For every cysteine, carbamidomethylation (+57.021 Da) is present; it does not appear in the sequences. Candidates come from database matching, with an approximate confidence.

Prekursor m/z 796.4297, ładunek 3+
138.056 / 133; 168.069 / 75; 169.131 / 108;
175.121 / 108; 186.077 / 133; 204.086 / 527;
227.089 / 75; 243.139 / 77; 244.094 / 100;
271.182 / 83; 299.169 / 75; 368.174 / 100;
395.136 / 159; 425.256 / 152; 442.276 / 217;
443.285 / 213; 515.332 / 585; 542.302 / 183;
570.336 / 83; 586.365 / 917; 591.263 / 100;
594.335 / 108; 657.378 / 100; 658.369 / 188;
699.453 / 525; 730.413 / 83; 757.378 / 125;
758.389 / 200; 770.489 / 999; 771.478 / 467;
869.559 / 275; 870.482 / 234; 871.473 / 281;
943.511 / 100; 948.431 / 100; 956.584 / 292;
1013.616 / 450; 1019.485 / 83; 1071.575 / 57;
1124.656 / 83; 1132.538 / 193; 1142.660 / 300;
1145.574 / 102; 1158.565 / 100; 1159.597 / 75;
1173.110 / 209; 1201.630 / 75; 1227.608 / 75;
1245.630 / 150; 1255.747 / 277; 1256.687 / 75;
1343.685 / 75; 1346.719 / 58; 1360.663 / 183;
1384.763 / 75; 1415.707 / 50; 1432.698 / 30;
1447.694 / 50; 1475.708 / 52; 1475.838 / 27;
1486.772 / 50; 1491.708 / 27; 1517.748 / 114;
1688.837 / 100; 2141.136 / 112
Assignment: LGKDQPVCYALEGSVAIAGAVIR
Confidence in the match: 0.99
PTMs: only the fixed ones
Error: -0.2 ppm
Share of listed intensity explained: 49%
Backbone bonds with an ion: 11 of 22
Organism: Sus scrofa
Assignments:
y8 770.49
y6 586.37
y5 515.33
y7 699.45
y11 1013.62
y12 1142.66
y10 956.58
y13 1255.75
y9 869.56
b10 1132.54
b5 542.30
b11 1245.63
y1 175.12
int. DQ 244.09
int. PVCYA 591.26
b16 1688.84
y12-H2O 1124.66
b11-H2O 1227.61

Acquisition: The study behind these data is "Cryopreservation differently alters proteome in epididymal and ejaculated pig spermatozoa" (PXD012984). The sample was sourced from Sus scrofa domesticus. The proteins were cleaved with trypsin. The instrument used was TripleTOF 5600.